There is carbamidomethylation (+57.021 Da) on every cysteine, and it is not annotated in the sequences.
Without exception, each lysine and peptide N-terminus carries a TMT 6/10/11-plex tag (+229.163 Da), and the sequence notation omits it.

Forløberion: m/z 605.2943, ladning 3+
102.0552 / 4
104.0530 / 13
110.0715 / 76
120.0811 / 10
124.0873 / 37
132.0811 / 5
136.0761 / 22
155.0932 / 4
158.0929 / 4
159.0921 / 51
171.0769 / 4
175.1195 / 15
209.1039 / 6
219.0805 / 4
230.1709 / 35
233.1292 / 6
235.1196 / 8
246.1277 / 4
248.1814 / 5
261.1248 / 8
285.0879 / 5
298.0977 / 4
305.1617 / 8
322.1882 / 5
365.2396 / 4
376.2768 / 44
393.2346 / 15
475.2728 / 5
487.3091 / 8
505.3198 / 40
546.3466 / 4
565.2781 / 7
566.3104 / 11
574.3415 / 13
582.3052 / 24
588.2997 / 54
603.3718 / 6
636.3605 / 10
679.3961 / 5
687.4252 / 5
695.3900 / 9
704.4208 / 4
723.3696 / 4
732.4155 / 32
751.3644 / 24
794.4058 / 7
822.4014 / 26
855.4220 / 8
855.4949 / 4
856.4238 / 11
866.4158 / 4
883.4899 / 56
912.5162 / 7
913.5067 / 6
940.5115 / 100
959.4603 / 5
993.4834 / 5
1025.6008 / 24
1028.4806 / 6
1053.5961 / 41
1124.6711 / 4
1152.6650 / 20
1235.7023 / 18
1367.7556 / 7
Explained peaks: 175.12 = y1 | 322.19 = y2 | 582.31 = y4 | 695.39 = y5 | 855.42 = y6 | 588.30 = b3 | 751.36 = b4 | 822.40 = b5 | 959.46 = b6 | 158.09 = y1-NH3 | 305.16 = y2-NH3 | 565.28 = y4-NH3 | 723.37 = a4 | 794.41 = a5 | 110.07 = immonium H | 120.08 = immonium F | 136.08 = immonium Y | 159.09 = immonium W | 230.17 = whole tag
Candidate: GWDYAHCLPYFR (0.99)
Mods: only the fixed ones | Monoisotopic mass: 1812.8609 Da | Error: +0.1 ppm | Matched intensity: 38% | Cleavages seen: 8 of 11 | Residues whose order the peaks leave open: G1-D3, P9-Y10

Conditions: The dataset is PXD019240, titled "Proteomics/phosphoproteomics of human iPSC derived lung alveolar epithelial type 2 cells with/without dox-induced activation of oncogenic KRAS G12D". The sample derives from Homo sapiens. Recorded for this sample: strain: iPSC line with NKX2-1 GFP and SFTPC tdTomato reporters; material: iPSC-derived alveolar epithelial type 2 cells; genotype: doxycycline-inducible KRAS G12D in AAVS1; extract: whole proteome; tmt mix: doxycycline vs vehicle. The proteins had been digested by trypsin. What were the spectra measured on? Q Exactive HF-X. Fragment m/z values are singly charged equivalents where a charge could be assigned, and as recorded otherwise.